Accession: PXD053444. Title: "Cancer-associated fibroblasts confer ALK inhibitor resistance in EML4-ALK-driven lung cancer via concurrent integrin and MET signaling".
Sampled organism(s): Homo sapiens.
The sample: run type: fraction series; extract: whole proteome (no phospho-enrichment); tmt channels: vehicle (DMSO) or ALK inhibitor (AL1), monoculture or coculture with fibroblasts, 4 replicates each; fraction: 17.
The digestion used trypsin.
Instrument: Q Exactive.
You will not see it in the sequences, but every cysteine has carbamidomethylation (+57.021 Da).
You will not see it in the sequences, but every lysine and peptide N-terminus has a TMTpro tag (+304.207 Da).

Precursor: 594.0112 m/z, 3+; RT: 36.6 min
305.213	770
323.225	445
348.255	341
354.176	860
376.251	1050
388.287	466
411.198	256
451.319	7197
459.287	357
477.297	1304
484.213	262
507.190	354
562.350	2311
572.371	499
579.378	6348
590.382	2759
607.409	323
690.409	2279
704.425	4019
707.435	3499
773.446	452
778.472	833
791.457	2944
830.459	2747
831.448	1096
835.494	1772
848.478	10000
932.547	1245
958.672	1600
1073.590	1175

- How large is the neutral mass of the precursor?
  The neutral mass is 1779.012 Da, from (m/z − 1.00728) × 3.

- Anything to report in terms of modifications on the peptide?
  Negative.

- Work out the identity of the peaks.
  451.319 -> y1 +K; 579.378 -> y2 +Q; 707.435 -> y3 +Q; 778.472 -> y4 +A; 835.494 -> y5 +G; 932.547 -> y6 +P; 376.251 -> b1 +A; 477.297 -> b2 +T; 590.382 -> b3 +L; 704.425 -> b4 +N; 791.457 -> b5 +S; 848.478 -> b6 +G; 1073.590 -> b9 +PGA; 562.350 -> y2-NH3; 690.409 -> y3-NH3; 459.287 -> b2-H2O; 572.371 -> b3-H2O; 773.446 -> b5-H2O; 831.448 -> b6-NH3; 348.255 -> a1; 354.176 -> internal PGAQ; 305.213 -> cleaved tag

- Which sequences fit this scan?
  ATLNSGPGAQQK (99%)